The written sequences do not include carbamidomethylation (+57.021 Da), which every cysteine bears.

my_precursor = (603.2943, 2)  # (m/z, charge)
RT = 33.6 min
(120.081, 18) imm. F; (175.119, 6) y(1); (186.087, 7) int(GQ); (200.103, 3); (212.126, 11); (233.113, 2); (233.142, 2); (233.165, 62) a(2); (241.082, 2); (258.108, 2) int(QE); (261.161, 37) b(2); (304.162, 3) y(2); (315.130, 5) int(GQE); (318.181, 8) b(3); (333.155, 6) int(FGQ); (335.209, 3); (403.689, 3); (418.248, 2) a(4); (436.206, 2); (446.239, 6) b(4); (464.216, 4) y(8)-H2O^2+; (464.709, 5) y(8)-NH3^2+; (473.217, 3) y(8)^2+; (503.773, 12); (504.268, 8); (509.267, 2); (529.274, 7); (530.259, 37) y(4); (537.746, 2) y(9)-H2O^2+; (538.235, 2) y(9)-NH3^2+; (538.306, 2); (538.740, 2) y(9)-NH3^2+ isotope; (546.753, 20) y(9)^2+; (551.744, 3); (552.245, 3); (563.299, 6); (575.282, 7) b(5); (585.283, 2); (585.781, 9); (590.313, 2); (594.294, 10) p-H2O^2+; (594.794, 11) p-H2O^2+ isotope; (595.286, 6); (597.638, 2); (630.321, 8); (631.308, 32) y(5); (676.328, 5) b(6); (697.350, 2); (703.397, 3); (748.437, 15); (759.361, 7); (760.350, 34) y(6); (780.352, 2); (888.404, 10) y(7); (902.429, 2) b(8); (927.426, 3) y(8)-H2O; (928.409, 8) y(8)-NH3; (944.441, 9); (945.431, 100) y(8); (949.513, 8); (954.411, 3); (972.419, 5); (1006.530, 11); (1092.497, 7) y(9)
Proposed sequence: LFGQETPEQ(+0.98)R
Est. probability: 0.99
Modifications: deamidation on Q9; Theoretical neutral mass: 1204.5724 Da; Organism: Homo sapiens; Stretches of unproven order: P7-E8

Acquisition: The sample derives from Homo sapiens. The peptides come from proteins digested with trypsin. How were the ions fragmented? By HCD.